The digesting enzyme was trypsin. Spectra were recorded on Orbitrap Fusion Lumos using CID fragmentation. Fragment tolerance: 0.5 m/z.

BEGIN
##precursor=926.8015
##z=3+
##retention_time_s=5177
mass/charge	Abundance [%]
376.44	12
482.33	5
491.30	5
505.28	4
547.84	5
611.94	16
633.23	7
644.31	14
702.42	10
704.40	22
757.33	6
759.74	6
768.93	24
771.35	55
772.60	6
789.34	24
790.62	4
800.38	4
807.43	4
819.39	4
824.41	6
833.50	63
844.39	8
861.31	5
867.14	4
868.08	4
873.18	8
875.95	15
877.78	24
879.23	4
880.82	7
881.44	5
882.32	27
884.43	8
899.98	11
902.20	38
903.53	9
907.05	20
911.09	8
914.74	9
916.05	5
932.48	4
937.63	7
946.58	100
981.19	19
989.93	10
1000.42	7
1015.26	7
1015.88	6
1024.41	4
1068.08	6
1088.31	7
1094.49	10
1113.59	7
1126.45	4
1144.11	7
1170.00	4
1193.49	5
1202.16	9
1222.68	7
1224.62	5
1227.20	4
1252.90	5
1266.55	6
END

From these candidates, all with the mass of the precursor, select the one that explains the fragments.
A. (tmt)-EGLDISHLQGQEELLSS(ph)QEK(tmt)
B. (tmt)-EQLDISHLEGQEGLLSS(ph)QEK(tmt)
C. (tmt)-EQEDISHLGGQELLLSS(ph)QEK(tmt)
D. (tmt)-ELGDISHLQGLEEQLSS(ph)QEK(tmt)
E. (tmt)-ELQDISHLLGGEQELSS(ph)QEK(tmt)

Answer: A
Tally of matched b and y ions: 22 for A, 12 for B, 14 for C, 18 for D and 10 for E.

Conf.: fairly confident
Interpreted peaks: 946.58 [b15++]; 833.50 [b13++]; 789.34 [y5-H3PO4]; 768.93 [b12++]; 704.40 [b11++]; 611.94 [b9++]; 644.31 [b4]; 376.44 [y1]; 1094.49 [b8]; 702.42 [y4-H3PO4]; 989.93 [b16++]; 1202.16 [b19++]; 844.39 [b6]; 633.23 [y3]; 1000.42 [y6]; 1222.68 [b9]; 1113.59 [y7]; 1068.08 [y16++]; 757.33 [b5]; 1224.62 [y8-H2O]; 800.38 [y4]; 1024.41 [b17-H3PO4++]; 505.28 [y2]